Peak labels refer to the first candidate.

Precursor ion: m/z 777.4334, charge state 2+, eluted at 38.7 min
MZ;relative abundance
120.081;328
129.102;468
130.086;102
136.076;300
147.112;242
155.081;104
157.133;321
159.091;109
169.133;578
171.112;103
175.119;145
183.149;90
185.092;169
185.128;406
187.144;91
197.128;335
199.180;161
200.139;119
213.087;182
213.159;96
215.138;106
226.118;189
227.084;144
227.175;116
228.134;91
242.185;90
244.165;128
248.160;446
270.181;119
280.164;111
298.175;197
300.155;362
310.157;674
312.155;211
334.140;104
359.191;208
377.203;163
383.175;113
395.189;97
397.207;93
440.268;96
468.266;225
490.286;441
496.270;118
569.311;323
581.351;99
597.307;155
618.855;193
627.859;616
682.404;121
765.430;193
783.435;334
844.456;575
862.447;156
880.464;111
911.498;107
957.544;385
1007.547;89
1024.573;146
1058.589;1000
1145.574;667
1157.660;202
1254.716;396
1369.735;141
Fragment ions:
y1+ 147.112
y2+ 248.160
y3+ 377.203
y4+ 490.286
y5+ 844.456
y6+ 957.544
y7+ 1058.589
y8+ 1157.660
y9+ 1254.716
y9++ 627.859
y10+ 1369.735
b2+ 185.128
b3+ 300.155
b4+ 397.207
y1-H2O+ 129.102
y1-NH3+ 130.086
y3-H2O+ 359.191
y9-H2O++ 618.855
a2+ 157.133
internal PV-CO 169.133
internal DP-CO 185.092
internal TL-CO 187.144
internal PV 197.128
internal DP 213.087
internal TL 215.138
internal PVT-H2O 280.164
internal PVT 298.175
internal DPV 312.155
internal LK[Biotin]-CO 440.268
internal LK[Biotin] 468.266
internal TLK[Biotin] 569.311
internal LK[Biotin]I 581.351
internal K[Biotin]IE 597.307
internal PVTLK[Biotin] 765.430
Interpretation: LADPVTLK[Biotin]IETK
Probability correct: 0.90
Modified residues: biotinylation on K8; Formula: C70H120N16O21S; Monoisotopic mass: 1552.8535 Da; Precursor mass error: -0.8 ppm; Taxon: Homo sapiens; Measured neutral mass: 1552.852 Da; Order not fixed by the main ion series: L1-A2

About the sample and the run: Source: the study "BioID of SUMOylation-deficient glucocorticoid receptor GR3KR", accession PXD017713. In terms of species, the sample is from Homo sapiens. The sample: strain: Flp-In 293 T-REx; material: cells; genotype: BirA*-GR3KR SUMOylation-deficient glucocorticoid receptor (K277,293,703R), tetracycline-inducible; treatment: dexamethasone; time: 6 h; extract: Strep-Tactin biotin pull-down. Proteins were digested with trypsin. Instrument = LTQ Orbitrap Elite; fragmentation = HCD.